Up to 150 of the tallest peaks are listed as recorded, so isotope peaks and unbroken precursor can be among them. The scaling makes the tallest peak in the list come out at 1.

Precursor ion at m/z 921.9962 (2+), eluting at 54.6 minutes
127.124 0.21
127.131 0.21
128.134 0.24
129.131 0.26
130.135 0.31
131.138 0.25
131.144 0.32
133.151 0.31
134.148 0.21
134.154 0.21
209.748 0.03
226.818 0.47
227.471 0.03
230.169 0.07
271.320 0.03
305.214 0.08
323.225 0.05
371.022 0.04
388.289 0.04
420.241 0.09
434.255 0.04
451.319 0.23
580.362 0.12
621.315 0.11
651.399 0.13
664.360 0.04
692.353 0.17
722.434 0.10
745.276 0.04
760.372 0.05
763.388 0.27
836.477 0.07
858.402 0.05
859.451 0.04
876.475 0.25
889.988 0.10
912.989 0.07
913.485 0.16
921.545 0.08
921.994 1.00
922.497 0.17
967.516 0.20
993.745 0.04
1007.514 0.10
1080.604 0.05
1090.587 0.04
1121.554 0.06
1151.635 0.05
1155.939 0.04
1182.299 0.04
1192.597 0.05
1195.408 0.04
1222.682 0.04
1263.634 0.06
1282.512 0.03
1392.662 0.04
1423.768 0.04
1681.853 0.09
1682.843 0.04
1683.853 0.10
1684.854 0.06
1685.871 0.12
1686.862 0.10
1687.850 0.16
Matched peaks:
| m/z | ion |
|---|---|
| 451.319 | y(1) +K(tmtpro) |
| 580.362 | y(2) +E |
| 651.399 | y(3) +A |
| 722.434 | y(4) +A |
| 836.477 | y(5) +N |
| 967.516 | y(6) +M |
| 1080.604 | y(7) +I |
| 1151.635 | y(8) +A |
| 1222.682 | y(9) +A |
| 1423.768 | y(11) +SN |
| 420.241 | b(1) +(tmtpro)-D |
| 621.315 | b(3) +SN |
| 692.353 | b(4) +A |
| 763.388 | b(5) +A |
| 876.475 | b(6) +I |
| 1007.514 | b(7) +M |
| 1121.554 | b(8) +N |
| 1192.597 | b(9) +A |
| 1263.634 | b(10) +A |
| 1392.662 | b(11) +E |
| 859.451 | b(6)-NH3 |
| 664.360 | a(4) |
| 912.989 | p-H2O²⁺ |
| 913.485 | p-NH3²⁺ |
| 921.994 | p²⁺ |
| 305.214 | intact tag |
| 127.124 | reporter |
| 127.131 | reporter |
| 128.134 | reporter |
| 129.131 | reporter |
| 130.135 | reporter |
| 131.138 | reporter |
| 131.144 | reporter |
| 133.151 | reporter |
| 134.148 | reporter |
| 134.154 | reporter |
| 922.497 | p²⁺ 13C |
Putative peptide: (tmtpro)-DSNAAIMNAAEK(tmtpro), 99%
Modified residues: a TMTpro tag on the N-terminus and a TMTpro tag on K12 | Formula: C65[13C]14H133N17[15N]4O26S | Theoretical neutral mass: 1841.9802 Da | Mass error: -1.3 ppm | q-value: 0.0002 | Source protein: ATP-dependent zinc metalloprotease FtsH 1 (ftsH1, Q6MLS7) | Position in protein: 619-630 | Organism: Bdellovibrio bacteriovorus | Observed mass: 1841.978 Da

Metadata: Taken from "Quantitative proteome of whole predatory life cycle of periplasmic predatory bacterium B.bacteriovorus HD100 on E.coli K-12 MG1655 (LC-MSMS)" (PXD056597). The sample was taken from Bdellovibrio bacteriovorus HD100. Sample details: strain: HD100 and K-12 MG1655; material: cell pellet; genotype: wild type; medium: Ca/HEPES buffer. The proteins were cleaved with trypsin. Data were collected on Orbitrap Fusion Lumos.